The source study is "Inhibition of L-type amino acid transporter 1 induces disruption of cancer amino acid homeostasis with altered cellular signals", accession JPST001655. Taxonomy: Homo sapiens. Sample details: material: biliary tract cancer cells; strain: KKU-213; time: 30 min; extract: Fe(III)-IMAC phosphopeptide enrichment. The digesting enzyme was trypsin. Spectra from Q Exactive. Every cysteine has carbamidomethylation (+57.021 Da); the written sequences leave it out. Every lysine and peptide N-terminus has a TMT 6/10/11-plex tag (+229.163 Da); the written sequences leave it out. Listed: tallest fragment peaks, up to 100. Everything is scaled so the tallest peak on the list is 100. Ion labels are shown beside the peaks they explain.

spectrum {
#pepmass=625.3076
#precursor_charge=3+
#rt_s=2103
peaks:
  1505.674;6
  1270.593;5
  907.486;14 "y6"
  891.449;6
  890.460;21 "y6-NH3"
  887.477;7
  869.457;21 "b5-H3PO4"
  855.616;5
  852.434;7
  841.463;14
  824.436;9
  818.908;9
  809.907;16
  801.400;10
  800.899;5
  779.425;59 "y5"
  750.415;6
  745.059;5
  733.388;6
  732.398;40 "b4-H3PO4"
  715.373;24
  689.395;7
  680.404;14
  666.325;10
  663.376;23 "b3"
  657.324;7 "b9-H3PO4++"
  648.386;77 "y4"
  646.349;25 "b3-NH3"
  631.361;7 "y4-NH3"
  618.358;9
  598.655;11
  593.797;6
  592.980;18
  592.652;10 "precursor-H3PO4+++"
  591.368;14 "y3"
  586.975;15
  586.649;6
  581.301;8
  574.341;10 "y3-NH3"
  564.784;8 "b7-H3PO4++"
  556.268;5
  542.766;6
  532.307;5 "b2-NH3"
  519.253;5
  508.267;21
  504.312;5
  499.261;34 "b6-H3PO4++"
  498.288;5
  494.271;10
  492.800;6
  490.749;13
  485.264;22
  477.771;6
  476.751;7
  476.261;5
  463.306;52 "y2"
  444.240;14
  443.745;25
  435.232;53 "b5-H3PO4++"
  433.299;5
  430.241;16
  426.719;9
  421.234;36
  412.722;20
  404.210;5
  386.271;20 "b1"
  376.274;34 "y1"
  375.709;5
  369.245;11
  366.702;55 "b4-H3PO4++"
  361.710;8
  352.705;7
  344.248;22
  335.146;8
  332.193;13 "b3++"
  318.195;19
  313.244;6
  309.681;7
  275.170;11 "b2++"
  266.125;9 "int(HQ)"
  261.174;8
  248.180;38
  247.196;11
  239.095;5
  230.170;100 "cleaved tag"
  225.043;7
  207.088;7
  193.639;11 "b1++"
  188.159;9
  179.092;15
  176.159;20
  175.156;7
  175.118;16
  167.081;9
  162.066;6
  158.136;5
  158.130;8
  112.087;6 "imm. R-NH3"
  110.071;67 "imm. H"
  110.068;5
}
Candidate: RYNS[Phospho]HQMGQSK (99%)
Mods: phosphorylation on S4; Intensity explained: 51%; Source protein: F-box only protein 38 (FBXO38, Q6PIJ6); Taxon: Homo sapiens; Precursor neutral mass: 1872.901 Da